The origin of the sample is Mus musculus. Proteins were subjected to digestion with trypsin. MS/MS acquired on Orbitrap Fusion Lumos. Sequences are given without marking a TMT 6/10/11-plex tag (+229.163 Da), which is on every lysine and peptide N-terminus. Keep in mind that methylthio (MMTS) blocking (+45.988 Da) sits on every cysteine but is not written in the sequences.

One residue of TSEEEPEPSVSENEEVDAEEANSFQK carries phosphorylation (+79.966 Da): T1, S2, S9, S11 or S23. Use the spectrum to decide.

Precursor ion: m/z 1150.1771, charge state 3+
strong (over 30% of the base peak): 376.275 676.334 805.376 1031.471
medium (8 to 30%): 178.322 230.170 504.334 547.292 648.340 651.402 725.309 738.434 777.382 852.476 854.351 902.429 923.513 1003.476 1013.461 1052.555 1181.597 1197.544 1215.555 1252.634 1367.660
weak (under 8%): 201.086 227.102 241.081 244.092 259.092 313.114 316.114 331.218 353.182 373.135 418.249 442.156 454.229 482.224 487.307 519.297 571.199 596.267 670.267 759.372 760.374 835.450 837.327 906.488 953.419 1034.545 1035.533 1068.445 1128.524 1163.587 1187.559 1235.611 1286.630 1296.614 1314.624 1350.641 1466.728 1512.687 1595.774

The modification is located at S11, i.e. TSEEEPEPSVS[+79.9663]ENEEVDAEEANSFQK. The ion evidence from b9 at 1215.555 and b10 at 1314.624 matches a modified S11 and not a modification on S9. On the basis of b4 at 676.334, b5 at 805.376 and b7 at 1031.471, the site that fits is S11, not S2. Compatible with b4 at 676.334, b5 at 805.376 and b7 at 1031.471: S11. Not compatible: T1.

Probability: 98%
Annotated peaks: [(201.086, "int AE"), (227.102, "int EP"), (230.170, "cleaved tag"), (241.081, "int EE-H2O"), (244.092, "int EN"), (259.092, "int EE"), (316.114, "int DAE"), (331.218, "b1"), (373.135, "int ENE"), (376.275, "y1"), (418.249, "b2"), (487.307, "y2-NH3"), (504.334, "y2"), (519.297, "a3"), (547.292, "b3"), (648.340, "a4"), (651.402, "y3"), (676.334, "b4"), (738.434, "y4"), (777.382, "a5"), (805.376, "b5"), (835.450, "y5-NH3"), (852.476, "y5"), (902.429, "b6"), (906.488, "y6-NH3"), (923.513, "y6"), (1003.476, "a7"), (1013.461, "b7-H2O"), (1031.471, "b7"), (1034.545, "y7-H2O"), (1035.533, "y7-NH3"), (1052.555, "y7"), (1128.524, "b8"), (1163.587, "y8-H2O"), (1181.597, "y8"), (1187.559, "a9"), (1197.544, "b9-H2O"), (1215.555, "b9"), (1235.611, "y9-NH3"), (1252.634, "y9"), (1286.630, "a10"), (1296.614, "b10-H2O"), (1314.624, "b10"), (1350.641, "y10-NH3"), (1367.660, "y10"), (1466.728, "y11"), (1512.687, "b12-H3PO4"), (1595.774, "y12")]